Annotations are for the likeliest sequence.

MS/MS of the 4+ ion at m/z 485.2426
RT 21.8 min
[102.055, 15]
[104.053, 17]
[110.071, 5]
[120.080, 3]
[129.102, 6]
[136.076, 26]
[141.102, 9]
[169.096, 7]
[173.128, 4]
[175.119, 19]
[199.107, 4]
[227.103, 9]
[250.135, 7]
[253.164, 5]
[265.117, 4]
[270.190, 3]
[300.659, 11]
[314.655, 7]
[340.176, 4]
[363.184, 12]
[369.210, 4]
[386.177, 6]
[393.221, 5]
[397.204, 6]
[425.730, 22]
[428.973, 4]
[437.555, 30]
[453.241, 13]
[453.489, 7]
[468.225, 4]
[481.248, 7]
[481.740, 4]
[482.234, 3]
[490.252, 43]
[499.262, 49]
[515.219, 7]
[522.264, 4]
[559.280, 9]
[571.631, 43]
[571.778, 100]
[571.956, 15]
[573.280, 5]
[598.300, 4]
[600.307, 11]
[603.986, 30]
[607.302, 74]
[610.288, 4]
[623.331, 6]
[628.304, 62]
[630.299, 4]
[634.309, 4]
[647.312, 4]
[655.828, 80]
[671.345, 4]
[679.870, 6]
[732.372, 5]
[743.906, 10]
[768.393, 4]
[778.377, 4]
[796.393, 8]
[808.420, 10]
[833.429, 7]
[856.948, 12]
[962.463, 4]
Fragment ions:
175.119: y1+
393.221: y3+
522.264: y4+
425.730: y7++
490.252: y8++
571.778: y9++
607.302: y10++
655.828: y11++
437.555: y11+++
270.190: b2+
499.262: b4+
250.135: b4++
628.304: b5+
314.655: b5++
363.184: b6++
796.393: b7+
732.372: y6-NH3+
833.429: y7-NH3+
962.463: y8-NH3+
481.740: y8-NH3++
598.300: y10-H2O++
647.312: y11-NH3++
253.164: b2-NH3+
481.248: b4-H2O+
482.234: b4-NH3+
610.288: b5-H2O+
778.377: b7-H2O+
600.307: a5+
141.102: internal PA-CO
169.096: internal PA
199.107: internal EP-CO
227.103: internal EP
386.177: internal RND
515.219: internal RNDE
102.055: imm. E
120.080: imm. F
136.076: imm. Y
Shortlist:
- IRNDEPAYETAREFAR (secure)
Precursor error: +1.1 ppm; Share of listed intensity explained: 73%; Organism: Akkermansia muciniphila; Order not fixed by the main ion series: I1-R2, N3-D4, T10-R12, F14-A15

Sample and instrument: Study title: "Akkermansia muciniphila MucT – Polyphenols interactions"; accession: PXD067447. Species: Akkermansia muciniphila ATCC BAA-835. Conditions of this sample: strain: MucT (ATCC BAA-835); material: cells; medium: basal medium; treatment: vehicle control; time: 12 h. Enzyme: trypsin. Peptides were fragmented with HCD and the spectra were recorded on Orbitrap Exploris 480.